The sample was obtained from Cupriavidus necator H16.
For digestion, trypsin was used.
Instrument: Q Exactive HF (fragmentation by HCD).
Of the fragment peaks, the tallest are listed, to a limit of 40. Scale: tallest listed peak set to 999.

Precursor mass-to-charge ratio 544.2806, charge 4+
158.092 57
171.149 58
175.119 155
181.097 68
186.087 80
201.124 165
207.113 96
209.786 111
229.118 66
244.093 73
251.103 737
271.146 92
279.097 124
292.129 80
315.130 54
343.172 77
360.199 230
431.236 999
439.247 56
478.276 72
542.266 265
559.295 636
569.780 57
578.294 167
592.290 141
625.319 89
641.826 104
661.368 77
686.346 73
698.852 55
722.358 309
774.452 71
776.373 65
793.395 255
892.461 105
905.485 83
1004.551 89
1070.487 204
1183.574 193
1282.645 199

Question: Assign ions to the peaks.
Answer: y1 +R = 175.119; y3 +NA = 360.199; y4 +A = 431.236; y5 +Q = 559.295; y6 +Y = 722.358; y7 +A = 793.395; y8 +V = 892.461; b2 +DY = 279.097; b9 = 1070.487; b10 +I = 1183.574; b10(2+) = 592.290; b11 +V = 1282.645; b11(2+) = 641.826; y1-NH3 = 158.092; y3-NH3 = 343.172; y5-NH3 = 542.266; y7-NH3 = 776.373; a2 = 251.103; int AN = 186.087; int NE = 244.093; int YQ = 292.129; int NEA = 315.130; int LVHQ = 478.276

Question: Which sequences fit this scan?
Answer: DYNEALVHQIVVAYQANAR
P(correct): 0.99

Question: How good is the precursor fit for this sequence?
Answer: The expected m/z is 544.2802, making the error +0.8 ppm.

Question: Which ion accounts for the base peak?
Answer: Peak at m/z 431.236, assigned y4: the last 4 residues (ANAR), charge 1+.

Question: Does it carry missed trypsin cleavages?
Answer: There are none.